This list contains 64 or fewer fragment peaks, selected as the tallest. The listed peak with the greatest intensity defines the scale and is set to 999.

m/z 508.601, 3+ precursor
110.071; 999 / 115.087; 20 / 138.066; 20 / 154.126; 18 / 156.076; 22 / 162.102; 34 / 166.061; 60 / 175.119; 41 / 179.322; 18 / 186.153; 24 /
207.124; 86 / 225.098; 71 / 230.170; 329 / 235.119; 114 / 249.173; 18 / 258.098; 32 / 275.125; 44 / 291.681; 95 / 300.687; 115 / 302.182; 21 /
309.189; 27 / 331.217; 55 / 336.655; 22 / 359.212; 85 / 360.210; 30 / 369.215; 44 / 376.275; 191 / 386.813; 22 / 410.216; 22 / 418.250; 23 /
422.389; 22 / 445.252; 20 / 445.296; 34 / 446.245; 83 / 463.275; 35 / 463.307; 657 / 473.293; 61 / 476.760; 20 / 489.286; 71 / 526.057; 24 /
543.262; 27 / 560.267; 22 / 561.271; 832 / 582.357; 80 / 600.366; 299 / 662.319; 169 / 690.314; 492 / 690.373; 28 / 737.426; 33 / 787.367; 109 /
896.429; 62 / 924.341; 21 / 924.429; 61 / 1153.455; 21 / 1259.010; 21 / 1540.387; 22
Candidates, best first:
  (+229.16)-ESDEPHHSK(+229.16), 99%
Molecular formula: C59[13C]8H104N16[15N]2O22 | Monoisotopic mass: 1522.7782 Da | Cleavages seen: 8 of 8 | Neutral mass: 1522.781 Da | Order not shown by the fragments: none
Assigned peaks:
ion	m/z
y1	376.28
y2	463.31
y3	600.37
y3++	300.69
y4	737.43
y4++	369.22
b1	359.21
b2	446.25
b3	561.27
b4	690.31
b5	787.37
b6	924.43
y2-H2O	445.30
y3-H2O	582.36
y3-H2O++	291.68
y4-H2O++	360.21
b3-H2O	543.26
a1	331.22
a2	418.25
a4	662.32
a6	896.43
int. PH-CO	207.12
int. HS	225.10
int. PH	235.12
int. HH	275.13
Imm-H	110.07
tag ion	230.17

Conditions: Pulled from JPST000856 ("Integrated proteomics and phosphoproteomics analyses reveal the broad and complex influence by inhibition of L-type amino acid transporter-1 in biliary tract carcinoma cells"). The analysed material came from Homo sapiens. Conditions of this sample: strain: KKU-055; material: biliary tract cancer cells; extract: whole proteome. Peptides were produced with trypsin as the protease. The spectra were recorded on Q Exactive.